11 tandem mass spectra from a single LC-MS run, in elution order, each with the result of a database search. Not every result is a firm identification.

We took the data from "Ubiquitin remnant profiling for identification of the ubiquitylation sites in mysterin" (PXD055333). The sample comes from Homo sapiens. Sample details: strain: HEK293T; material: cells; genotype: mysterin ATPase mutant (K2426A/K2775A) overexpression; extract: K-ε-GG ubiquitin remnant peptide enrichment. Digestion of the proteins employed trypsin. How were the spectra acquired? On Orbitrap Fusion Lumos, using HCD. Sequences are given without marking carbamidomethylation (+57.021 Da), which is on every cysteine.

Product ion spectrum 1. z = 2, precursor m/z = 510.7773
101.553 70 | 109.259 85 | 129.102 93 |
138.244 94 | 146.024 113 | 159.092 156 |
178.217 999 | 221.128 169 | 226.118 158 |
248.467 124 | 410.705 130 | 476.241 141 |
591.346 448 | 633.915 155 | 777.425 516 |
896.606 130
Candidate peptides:
1. GSVWTK(+114.04)TK 85%
Monoisotopic mass: 1019.5400 Da; Backbone bonds with an ion: 2 of 7; Residues the ladder does not order: G1-V3, T5-K8
Fragment assignments:
* 777.425 = y5
* 591.346 = y4
* 226.118 = b3-H2O
* 159.092 = W immonium
* 129.102 = y1-H2O

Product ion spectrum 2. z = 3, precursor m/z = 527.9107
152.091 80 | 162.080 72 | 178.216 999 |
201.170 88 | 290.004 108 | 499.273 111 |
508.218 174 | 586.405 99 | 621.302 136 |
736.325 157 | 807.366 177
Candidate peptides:
1. QESTSK(+114.04)ADLNCSK 90%
Monoisotopic mass: 1580.7100 Da; Backbone bonds with an ion: 4 of 12; Residues the ladder does not order: Q1-K6, N10-K13
Fragment assignments:
* 807.366 = y7
* 508.218 = y4
* 736.325 = y6
* 621.302 = y5

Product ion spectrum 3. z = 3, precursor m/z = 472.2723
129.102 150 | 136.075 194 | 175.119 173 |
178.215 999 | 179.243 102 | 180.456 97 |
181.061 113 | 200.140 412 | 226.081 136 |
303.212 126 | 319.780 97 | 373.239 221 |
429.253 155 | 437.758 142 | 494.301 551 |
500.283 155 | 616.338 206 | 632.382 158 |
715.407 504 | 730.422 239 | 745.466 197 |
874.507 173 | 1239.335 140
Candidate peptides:
1. ENALLELSK(+114.04)KR 95%
2. ENALLELSKK(+114.04)R 5%
The site of the modification is ambiguous.
Monoisotopic mass: 1413.7940 Da; Backbone bonds with an ion: 6 of 10; Residues the ladder does not order: E1-L4, S8-K9
Fragment assignments (best match):
* 494.301 = y7^2
* 373.239 = y5^2
* 745.466 = y5
* 175.119 = y1
* 874.507 = y6
* 632.382 = y4
* 437.758 = y6^2
* 226.081 = b2-H2O
* 303.212 = y2

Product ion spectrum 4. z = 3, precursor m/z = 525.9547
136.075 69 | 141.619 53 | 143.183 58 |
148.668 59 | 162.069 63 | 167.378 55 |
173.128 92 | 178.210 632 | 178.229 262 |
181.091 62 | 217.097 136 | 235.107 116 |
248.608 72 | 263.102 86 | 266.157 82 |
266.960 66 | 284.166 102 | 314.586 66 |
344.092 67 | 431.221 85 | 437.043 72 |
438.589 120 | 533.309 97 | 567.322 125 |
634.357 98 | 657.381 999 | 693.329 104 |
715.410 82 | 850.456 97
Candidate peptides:
1. FDPVRVDITSK(+114.04)GK 75%
2. FDPVRVDITSKGK(+114.04) 15%
The site of the modification is ambiguous.
Fragment assignments (best match):
* 657.381 = y11^2
* 567.322 = internal PVRVD
* 438.589 = y11^3
* 235.107 = a2
* 634.357 = y5
* 533.309 = y4
* 263.102 = b2

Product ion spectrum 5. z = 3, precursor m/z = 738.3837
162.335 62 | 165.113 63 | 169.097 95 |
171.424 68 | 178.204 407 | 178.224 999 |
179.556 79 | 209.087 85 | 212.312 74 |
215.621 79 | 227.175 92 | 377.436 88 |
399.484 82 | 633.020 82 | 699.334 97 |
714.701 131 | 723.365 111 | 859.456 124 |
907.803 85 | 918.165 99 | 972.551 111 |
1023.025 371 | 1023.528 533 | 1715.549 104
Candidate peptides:
1. APPNATLEHFYLTSGK(+114.04)QPK 45%
2. APPNATLEHFYLTSGKQPK(+114.04) 10%
The site of the modification is ambiguous.
Fragment assignments (best match):
* 1023.528 = y17^2 M+1
* 1023.025 = y17^2
* 714.701 = y18^3
* 859.456 = y7
* 972.551 = y8
* 169.097 = b2

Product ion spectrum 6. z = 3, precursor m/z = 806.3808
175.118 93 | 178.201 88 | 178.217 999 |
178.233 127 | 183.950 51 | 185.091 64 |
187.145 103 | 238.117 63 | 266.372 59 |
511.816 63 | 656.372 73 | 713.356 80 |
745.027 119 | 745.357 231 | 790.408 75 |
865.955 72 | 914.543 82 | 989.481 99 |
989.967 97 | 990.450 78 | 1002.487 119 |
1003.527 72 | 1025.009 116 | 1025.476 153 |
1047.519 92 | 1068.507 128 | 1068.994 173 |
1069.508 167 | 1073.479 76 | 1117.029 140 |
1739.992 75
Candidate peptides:
1. (+42.01)-AAPSAGSWSTFQHK(+114.04)ELMAADR 90%
Monoisotopic mass: 2416.1230 Da; Backbone bonds with an ion: 5 of 20; Residues the ladder does not order: A1-A2, S4-A5, G6-H13, K14-D20
Fragment assignments:
* 1117.029 = y19^2
* 1068.507 = y18^2
* 989.481 = y16^2
* 175.118 = y1
* 1047.519 = y8
* 185.091 = b2

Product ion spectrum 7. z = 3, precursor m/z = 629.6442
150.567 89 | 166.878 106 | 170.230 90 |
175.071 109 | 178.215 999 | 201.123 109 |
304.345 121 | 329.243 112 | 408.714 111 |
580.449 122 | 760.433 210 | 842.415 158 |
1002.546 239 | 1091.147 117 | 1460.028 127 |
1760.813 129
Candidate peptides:
1. SSAYESLM(+15.99)EIVK(+114.04)NSAK 55%
Fragment assignments:
* 1002.546 = y8
* 760.433 = y6
* 201.123 = y2-NH3
* 175.071 = b2

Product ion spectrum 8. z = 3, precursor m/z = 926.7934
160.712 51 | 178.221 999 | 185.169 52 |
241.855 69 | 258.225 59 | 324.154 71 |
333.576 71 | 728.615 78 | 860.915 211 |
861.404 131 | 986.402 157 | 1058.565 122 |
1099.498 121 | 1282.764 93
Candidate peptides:
1. IYK(+114.04)TTTHVPPELGQIMDSETFEK 60%
Fragment assignments:
* 860.915 = y15^2
* 986.402 = y8
* 1058.565 = b8
* 1099.498 = y9
* 324.154 = internal PPE

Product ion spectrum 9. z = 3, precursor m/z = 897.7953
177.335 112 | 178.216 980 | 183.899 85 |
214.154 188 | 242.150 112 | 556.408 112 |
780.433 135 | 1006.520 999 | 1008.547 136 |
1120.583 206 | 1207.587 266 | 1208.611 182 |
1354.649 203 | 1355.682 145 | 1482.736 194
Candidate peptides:
1. QIIAGK(+114.04)AVEQGGAFSNPETLDLYR 90%
Monoisotopic mass: 2690.3664 Da; Backbone bonds with an ion: 7 of 23; Residues the ladder does not order: Q1-I2, I3-G11, G12-A13, P17-E18, T19-R24
Fragment assignments:
* 1006.520 = y8
* 1207.587 = y10
* 1120.583 = y9
* 1354.649 = y11
* 1482.736 = y13
* 214.154 = a2
* 780.433 = y6
* 242.150 = b2

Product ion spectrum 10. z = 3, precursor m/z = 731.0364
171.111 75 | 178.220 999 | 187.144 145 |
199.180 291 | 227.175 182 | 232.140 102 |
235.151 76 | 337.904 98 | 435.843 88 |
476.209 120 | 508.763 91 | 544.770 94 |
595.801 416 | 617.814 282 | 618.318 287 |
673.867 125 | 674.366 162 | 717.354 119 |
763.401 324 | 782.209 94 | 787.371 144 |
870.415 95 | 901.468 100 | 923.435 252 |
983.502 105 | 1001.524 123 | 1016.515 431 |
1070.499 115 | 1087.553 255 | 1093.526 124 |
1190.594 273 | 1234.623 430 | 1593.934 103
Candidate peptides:
1. AK(+114.04)YFYITPGICPSLSTMK 90%
Monoisotopic mass: 2190.0853 Da; Backbone bonds with an ion: 5 of 17; Residues the ladder does not order: A1-Y5, I6-T7, G9-I10, P12-K18
Fragment assignments:
* 595.801 = y11^2
* 763.401 = y7
* 1190.594 = y11
* 923.435 = y8
* 787.371 = b5
* 1093.526 = y10
* 1001.524 = b7
* 983.502 = b7-H2O

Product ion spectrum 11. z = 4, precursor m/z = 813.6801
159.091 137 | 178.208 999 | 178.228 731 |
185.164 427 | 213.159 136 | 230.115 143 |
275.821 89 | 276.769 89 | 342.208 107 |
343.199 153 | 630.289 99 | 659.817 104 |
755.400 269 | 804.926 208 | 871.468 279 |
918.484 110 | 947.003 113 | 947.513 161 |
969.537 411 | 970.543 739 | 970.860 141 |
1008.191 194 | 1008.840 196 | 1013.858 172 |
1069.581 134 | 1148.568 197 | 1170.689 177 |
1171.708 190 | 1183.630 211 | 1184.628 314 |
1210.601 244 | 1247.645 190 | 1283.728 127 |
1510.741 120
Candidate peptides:
1. LVEGILHAPDAGWGNLVYVVNYPKDNK(+114.04)R 55%
2. LVEGILHAPDAGWGNLVYVVNYPK(+114.04)DNKR 35%
The site of the modification is ambiguous.
Fragment assignments (best match):
* 185.164 = a2
* 871.468 = y6
* 755.400 = y11^2
* 804.926 = y12^2
* 1148.568 = y8
* 1247.645 = y9
* 1013.858 = y26^3
* 947.513 = y15^2 M+1
* 159.091 = W immonium
* 213.159 = b2
* 947.003 = y15^2
* 918.484 = y14^2
* 342.208 = b3